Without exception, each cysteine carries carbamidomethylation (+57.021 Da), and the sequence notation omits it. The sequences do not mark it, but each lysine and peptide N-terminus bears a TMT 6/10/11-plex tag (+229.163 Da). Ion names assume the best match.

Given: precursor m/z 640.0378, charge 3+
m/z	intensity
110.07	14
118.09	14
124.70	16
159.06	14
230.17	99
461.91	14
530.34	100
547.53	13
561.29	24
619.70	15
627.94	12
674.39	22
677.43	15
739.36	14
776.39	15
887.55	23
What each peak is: {"y3": 530.34, "tag ion": 230.17, "b3": 561.29, "y6": 887.55, "b4": 674.39, "y4": 677.43}
Possible identities:
  AEMLSNRPIFPGK [probable, 90%]
Order taken from the database: A1-M3, S5-R7, P8-I9, P11-K13

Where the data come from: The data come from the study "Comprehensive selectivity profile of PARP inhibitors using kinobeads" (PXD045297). The sample under study is from Homo sapiens. Experimental condition: material: lysate mix of HEK293, K-562, HepG2 cells and placenta; method: kinobeads pull-down, TMT labelled. Cleaved with trypsin.